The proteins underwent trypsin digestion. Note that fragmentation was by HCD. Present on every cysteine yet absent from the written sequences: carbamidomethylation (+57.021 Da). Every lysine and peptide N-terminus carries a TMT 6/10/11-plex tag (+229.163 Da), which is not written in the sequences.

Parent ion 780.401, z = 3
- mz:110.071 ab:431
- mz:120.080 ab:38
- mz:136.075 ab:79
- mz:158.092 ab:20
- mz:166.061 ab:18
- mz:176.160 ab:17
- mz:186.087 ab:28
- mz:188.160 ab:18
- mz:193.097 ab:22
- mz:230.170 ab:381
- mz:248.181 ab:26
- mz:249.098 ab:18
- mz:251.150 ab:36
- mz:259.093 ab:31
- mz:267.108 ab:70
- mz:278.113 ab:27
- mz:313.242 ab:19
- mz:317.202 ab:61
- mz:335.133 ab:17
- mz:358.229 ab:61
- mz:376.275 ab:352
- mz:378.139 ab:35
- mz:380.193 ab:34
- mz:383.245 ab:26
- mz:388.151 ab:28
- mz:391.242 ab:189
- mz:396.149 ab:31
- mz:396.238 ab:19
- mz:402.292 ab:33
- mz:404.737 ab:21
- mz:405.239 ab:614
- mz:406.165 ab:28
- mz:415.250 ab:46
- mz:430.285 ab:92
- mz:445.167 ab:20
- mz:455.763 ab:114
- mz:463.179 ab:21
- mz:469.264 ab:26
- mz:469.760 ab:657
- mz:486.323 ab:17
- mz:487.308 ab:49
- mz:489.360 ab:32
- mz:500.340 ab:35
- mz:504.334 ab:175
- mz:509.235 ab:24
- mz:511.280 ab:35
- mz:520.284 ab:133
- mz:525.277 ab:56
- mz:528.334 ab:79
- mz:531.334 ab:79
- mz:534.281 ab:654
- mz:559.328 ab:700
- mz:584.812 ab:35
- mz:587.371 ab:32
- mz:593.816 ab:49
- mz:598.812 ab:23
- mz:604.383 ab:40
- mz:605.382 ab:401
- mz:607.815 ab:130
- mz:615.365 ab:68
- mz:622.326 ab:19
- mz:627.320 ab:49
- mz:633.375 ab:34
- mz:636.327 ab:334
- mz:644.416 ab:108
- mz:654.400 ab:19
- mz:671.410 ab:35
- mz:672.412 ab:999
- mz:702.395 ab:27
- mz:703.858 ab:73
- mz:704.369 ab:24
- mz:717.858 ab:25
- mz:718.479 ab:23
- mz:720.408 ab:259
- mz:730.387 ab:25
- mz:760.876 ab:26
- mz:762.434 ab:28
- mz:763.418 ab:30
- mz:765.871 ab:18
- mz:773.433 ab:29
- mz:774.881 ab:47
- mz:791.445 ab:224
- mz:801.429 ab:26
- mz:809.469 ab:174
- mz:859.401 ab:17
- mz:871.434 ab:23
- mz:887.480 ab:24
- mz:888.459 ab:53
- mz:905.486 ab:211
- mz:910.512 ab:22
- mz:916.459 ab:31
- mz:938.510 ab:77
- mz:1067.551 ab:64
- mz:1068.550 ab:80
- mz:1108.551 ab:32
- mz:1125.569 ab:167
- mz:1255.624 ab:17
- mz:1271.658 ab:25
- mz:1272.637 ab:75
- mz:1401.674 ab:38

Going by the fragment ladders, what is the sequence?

Precursor (3+) at m/z 780.401: neutral mass 2338.181 Da.

y series read C-terminus first; origin at water plus a proton (19.018):
y1 376.275: +357.257 = K(+229.16)
y2 504.334: +128.059 = Q
y3 605.382: +101.048 = T
y4 720.408: +115.026 = D
y5 791.445: +71.037 = A
y6 905.486: +114.041 = N
y7 1068.550: +163.064 = Y
y8 1125.569: +57.019 = G
y9 1272.637: +147.068 = F
y10 1401.674: +129.037 = E
Gap between the last y ion and the whole peptide (MH+): 937.51 = a gap (residues unknown)

b ladder, starting at 1.007 for a proton, read from the N-terminus:
b1 317.202: +316.195 = S with the terminal +229.16
b2 430.285: +113.083 = L/I
b3 559.328: +129.043 = E
b4 672.412: +113.084 = L/I
b5 809.469: +137.057 = H
b6 938.510: +129.041 = E
b7 1067.551: +129.041 = E

SLELHEEFGYNADTQK is the matched peptide, and its calculated mass is 2338.185 Da. These steps cannot tell L from I.

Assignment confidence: firm
Ion assignments: {"y1+": 376.275, "y2+": 504.334, "y3+": 605.382, "y4+": 720.408, "y5+": 791.445, "y6+": 905.486, "y7+": 1068.550, "y8+": 1125.569, "y9+": 1272.637, "y10+": 1401.674, "y11++": 765.871, "b1+": 317.202, "b2+": 430.285, "b3+": 559.328, "b4+": 672.412, "b5+": 809.469, "b5++": 405.239, "b6+": 938.510, "b6++": 469.760, "b7+": 1067.551, "b7++": 534.281, "b8++": 607.815, "b9++": 636.327, "b10++": 717.858, "b11++": 774.881, "y2-H2O+": 486.323, "y2-NH3+": 487.308, "y3-H2O+": 587.371, "y4-H2O+": 702.395, "y5-H2O+": 773.433, "y6-H2O+": 887.480, "y6-NH3+": 888.459, "y8-NH3+": 1108.551, "y9-NH3+": 1255.624, "b4-H2O+": 654.400, "b5-H2O++": 396.238, "b7-H2O++": 525.277, "b8-H2O++": 598.812, "b9-H2O++": 627.320, "b13-NH3++": 859.401, "a2+": 402.292, "a3+": 531.334, "a4+": 644.416, "a6+": 910.512, "internal NA-CO": 158.092, "internal NA": 186.087, "internal HE-H2O": 249.098, "internal LH": 251.150, "internal EE": 259.093, "internal HE": 267.108, "internal YN": 278.113, "internal GYN": 335.133, "internal HEE-H2O": 378.139, "internal ELH": 380.193, "internal HEE": 396.149, "internal EEFG": 463.179, "internal ELHE": 509.235, "H immonium": 110.071, "F immonium": 120.080, "Y immonium": 136.075, "whole tag": 230.170}